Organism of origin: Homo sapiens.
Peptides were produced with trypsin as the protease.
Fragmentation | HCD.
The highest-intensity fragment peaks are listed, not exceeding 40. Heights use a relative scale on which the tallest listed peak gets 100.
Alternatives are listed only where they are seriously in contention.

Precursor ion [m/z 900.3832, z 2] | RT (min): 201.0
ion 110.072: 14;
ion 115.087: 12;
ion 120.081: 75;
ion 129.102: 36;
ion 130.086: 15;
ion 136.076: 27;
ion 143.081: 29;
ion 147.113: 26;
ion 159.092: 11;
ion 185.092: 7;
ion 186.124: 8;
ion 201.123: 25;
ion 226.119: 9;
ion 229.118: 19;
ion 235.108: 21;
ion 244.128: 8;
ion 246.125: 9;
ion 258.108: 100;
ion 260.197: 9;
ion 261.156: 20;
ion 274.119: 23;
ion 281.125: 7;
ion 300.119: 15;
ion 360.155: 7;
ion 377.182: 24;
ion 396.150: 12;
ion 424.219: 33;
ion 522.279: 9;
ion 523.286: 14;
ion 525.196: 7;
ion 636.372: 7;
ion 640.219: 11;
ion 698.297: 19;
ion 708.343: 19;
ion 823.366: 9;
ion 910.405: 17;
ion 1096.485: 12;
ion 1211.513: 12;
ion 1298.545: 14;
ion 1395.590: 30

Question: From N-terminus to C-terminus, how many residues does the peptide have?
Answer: It has 16 residues.

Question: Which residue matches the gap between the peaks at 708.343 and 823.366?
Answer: That is a gap of 115.023, so it matches aspartate (D) (residue mass 115.027).

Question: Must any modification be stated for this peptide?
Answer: No modification to report.

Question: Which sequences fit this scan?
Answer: AADFPSDWSDGEMMLK, 99%

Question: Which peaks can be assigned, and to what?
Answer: b3 at 258.108; Imm-F at 120.081; y1-H2O at 129.102; y12 at 1395.590; b2 at 143.081; y1 at 147.113; internal WS at 274.119; y6 at 708.343; y12^2+ at 698.297; y8 at 910.405; y1-NH3 at 130.086; internal PSD at 300.119; y11 at 1298.545; y9 at 1096.485; a2 at 115.087; y10 at 1211.513; Imm-W at 159.092; internal WS-CO at 246.125; y7 at 823.366; y2 at 260.197; y4 at 522.279; internal DFP at 360.155; internal PS at 185.092

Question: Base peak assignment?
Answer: That peak, m/z 258.108, is b3: the first 3 residues (AAD), charge 1+.

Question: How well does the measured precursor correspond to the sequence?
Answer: The theoretical value, m/z 900.3844, yields a relative error of -1.3 ppm.

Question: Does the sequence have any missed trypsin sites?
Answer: There are none.

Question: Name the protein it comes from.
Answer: Sperm-associated antigen 17 (SPAG17, Q6Q759), residues 324 to 339.